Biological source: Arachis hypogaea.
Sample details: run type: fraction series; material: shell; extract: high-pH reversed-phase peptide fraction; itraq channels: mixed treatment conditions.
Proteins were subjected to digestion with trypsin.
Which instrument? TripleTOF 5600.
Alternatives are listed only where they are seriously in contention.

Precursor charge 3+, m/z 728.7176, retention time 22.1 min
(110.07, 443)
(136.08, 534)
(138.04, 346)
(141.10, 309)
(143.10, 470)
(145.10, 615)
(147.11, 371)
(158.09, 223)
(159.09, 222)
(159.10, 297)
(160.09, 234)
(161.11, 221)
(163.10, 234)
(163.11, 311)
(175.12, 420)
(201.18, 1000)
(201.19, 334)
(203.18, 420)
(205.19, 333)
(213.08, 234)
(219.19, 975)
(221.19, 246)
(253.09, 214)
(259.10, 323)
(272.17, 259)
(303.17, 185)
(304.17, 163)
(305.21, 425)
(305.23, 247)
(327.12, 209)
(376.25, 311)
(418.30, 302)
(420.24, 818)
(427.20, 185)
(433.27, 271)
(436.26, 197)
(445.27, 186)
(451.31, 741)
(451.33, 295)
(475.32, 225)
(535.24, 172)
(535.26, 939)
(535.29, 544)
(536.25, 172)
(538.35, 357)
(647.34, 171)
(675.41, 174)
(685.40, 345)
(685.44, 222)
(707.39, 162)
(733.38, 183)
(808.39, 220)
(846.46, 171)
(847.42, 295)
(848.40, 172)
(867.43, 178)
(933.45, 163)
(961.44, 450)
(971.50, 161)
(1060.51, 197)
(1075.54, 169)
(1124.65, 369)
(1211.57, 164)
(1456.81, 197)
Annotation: 451.31 [y1], 538.35 [y2], 1124.65 [y7], 420.24 [b1], 535.26 [b2], 733.38 [b4], 847.42 [b5], 961.44 [b6], 1060.51 [b7], 427.20 [int PTNN]
Rank 1: (itraq8)-DDPTNNVPDNIFSK(itraq8) - 99%
Chemical formula: C81[13C]14H150N24[15N]2O32
Monoisotopic mass: 2183.1320 Da
Error: -0.5 ppm
Share of listed intensity explained: 22%
Backbone bonds with an ion: 8 of 13
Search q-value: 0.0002
Protein match: phenylalanine--tRNA ligase (Ahy_A04g018428, A0A444ZLT3)
Precursor neutral mass: 2183.131 Da
Residues the ladder does not order: P3-T4, P8-F12